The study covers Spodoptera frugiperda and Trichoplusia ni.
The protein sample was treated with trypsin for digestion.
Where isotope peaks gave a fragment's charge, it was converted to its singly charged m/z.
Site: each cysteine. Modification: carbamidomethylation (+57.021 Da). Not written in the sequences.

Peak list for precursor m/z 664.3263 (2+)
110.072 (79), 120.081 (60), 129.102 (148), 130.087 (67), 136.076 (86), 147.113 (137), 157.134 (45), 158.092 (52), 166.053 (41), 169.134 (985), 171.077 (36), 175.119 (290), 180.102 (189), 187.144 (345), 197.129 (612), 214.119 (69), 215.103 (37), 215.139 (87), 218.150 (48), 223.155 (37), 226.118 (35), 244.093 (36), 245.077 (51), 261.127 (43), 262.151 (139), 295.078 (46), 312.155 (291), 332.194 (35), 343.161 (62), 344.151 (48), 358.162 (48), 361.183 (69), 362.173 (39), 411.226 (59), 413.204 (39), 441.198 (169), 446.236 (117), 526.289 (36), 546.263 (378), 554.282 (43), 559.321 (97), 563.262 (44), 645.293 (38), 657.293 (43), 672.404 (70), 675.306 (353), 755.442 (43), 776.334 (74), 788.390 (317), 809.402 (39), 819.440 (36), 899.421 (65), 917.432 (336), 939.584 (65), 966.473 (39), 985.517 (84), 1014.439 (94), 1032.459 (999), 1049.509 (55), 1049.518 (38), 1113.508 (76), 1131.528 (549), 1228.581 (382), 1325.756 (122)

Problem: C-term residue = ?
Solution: Residue: arginine (R).

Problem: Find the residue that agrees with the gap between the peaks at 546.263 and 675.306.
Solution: For a gap of 129.043, the match is glutamate (E), with residue mass 129.043.

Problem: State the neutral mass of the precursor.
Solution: The m/z less the proton mass (1.00728), all multiplied by 2, is 1326.638 Da.

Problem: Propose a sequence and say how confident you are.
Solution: VPVDELEGQGER
Match probability: 99%

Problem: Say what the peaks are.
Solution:
m/z 158.092: y1-17
m/z 169.134: a2
m/z 175.119: y1
m/z 197.129: b2
m/z 215.103: internal VD
m/z 245.077: internal DE
m/z 312.155: internal PVD
m/z 358.162: internal DEL
m/z 361.183: y3
m/z 411.226: b4
m/z 441.198: internal PVDE
m/z 546.263: y5
m/z 554.282: internal PVDEL
m/z 657.293: y6-18
m/z 675.306: y6
m/z 788.390: y7
m/z 899.421: y8-18
m/z 917.432: y8
m/z 1014.439: y9-18
m/z 1032.459: y9
m/z 1113.508: y10-18
m/z 1131.528: y10
m/z 1228.581: y11

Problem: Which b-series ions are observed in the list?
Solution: b2 and b4.

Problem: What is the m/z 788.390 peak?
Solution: The peak at m/z 788.390 is y7: the last 7 residues (LEGQGER), charge 1+.